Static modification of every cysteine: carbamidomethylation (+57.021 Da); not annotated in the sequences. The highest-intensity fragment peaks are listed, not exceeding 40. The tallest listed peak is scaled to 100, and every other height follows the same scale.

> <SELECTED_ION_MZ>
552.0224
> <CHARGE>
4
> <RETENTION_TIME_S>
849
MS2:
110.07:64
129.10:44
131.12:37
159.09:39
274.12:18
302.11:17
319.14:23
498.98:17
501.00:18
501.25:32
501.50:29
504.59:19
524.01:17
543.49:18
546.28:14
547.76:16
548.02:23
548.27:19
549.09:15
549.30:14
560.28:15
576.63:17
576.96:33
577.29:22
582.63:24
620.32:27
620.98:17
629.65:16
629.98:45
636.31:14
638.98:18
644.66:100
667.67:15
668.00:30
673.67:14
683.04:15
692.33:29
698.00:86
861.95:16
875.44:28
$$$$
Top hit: LCSHRPAPGRPPTHNAHNW
Confidence: strong, 90%
Chemical formula: C95H141N35O25S
Protein: Soluble calcium-activated nucleotidase 1 (CANT1, Q8WVQ1)
Protein's organism: Homo sapiens
Precursor neutral mass: 2204.060 Da
Identified fragments:
  319.14 y2
  692.33 y12++
  644.66 y17+++
  698.00 y18+++
  274.12 b2
  560.28 b15+++
  875.44 b16++
  629.65 b17+++
  667.67 b18+++
  302.11 y2-NH3
  636.31 b5-H2O
  547.76 precursor-NH3++++
  110.07 H immonium
  159.09 W immonium
  548.02 precursor-NH3++++ isotope
  548.27 precursor-NH3++++ 2nd isotope
  668.00 b18+++ isotope

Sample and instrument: Species: Homo sapiens. The sample: genotype: wild type. These peptides were analyzed without prior protease digestion. Spectra were acquired on Orbitrap Exploris 480.